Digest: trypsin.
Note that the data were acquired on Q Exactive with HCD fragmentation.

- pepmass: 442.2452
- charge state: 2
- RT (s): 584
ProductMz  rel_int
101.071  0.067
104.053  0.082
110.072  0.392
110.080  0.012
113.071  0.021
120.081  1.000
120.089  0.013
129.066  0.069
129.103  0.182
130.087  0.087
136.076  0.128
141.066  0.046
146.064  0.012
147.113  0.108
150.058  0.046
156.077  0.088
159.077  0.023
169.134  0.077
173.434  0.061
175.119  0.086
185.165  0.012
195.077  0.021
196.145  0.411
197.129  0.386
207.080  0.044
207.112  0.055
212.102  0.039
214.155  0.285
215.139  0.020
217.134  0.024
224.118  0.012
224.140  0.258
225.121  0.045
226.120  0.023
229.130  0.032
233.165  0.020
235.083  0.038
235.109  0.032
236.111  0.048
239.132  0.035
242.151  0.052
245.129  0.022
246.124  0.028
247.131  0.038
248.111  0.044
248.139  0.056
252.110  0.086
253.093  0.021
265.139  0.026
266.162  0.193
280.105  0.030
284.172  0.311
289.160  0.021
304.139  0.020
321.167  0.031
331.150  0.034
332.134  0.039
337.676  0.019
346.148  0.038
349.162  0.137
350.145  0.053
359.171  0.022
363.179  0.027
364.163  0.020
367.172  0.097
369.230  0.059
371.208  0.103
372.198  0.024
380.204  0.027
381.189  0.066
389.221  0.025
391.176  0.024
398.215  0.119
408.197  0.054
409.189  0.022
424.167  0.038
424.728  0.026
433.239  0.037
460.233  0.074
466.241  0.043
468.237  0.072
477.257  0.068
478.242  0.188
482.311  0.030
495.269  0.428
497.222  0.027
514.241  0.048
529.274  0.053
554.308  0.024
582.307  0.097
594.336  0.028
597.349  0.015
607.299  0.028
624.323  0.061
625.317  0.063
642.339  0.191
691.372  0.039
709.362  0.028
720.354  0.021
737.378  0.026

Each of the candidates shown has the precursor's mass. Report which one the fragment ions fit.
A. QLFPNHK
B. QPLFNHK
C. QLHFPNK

A (QLFPNHK).

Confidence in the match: secure
Peak annotations:
101.071 → a1
110.072 → imm. H
120.081 → imm. F
129.103 → y1-H2O
130.087 → y1-NH3
147.113 → y1
212.102 → PN internal
214.155 → a2
217.134 → FP-CO internal
224.140 → b2-H2O
225.121 → b2-NH3
242.151 → b2
245.129 → FP internal
248.139 → y4^2
252.110 → NH internal
266.162 → y2-H2O
284.172 → y2
349.162 → PNH internal
359.171 → FPN internal
371.208 → b3-H2O
372.198 → b3-NH3
380.204 → y3-H2O
381.189 → y3-NH3
389.221 → b3
398.215 → y3
433.239 → parent-H2O^2
477.257 → y4-H2O
478.242 → y4-NH3
495.269 → y4
582.307 → b5-H2O
625.317 → y5-NH3
642.339 → y5
720.354 → b6-NH3
737.378 → b6